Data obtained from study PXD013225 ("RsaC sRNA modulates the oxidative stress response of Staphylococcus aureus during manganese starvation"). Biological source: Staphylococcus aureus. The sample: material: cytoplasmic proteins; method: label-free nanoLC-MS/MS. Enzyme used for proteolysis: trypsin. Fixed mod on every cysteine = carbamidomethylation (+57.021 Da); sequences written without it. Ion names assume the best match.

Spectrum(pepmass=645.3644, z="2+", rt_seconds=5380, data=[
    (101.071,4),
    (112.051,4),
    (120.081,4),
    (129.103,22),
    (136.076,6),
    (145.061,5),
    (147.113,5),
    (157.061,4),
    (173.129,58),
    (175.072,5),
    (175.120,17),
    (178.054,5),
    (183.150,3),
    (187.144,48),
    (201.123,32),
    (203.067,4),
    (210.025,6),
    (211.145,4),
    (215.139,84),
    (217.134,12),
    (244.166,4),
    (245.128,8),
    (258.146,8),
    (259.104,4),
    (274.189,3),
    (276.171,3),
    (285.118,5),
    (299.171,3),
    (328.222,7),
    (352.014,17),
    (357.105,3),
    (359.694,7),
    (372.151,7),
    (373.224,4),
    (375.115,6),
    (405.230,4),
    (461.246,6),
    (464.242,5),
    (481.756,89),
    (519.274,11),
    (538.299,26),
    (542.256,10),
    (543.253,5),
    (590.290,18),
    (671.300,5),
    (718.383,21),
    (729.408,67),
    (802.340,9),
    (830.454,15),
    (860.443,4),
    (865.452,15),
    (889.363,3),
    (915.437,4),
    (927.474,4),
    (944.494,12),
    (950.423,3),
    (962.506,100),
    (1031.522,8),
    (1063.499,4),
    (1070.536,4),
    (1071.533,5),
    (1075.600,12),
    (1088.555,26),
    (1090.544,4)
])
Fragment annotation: y1 175.120, y4 461.246, y5 590.290, y6 718.383, y6++ 359.694, y7 865.452, y8 962.506, y8++ 481.756, y9++ 538.299, b2 215.139, b3 328.222, y8-H2O 944.494, a2 187.144, LP-CO internal 183.150, LP internal 211.145, PF-CO internal 217.134, PF internal 245.128, FK internal 276.171, PFK internal 373.224, Imm-Q 101.071, Imm-F 120.081
Sequence: TLLPFKESQAR
Confidence: strong
Lower-ranked matches: none close
Mods: none | Monoisotopic mass: 1288.7139 Da | Mass error: +0.2 ppm | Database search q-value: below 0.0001 | Observed mass: 1288.714 Da
Probable co-eluting peptide: SLGSNTPINMVR [z=2] - b2 201.123, b3 258.146, y2 274.189, y3 405.230, y4 519.274, y6 729.408, y7 830.454, y10 1088.555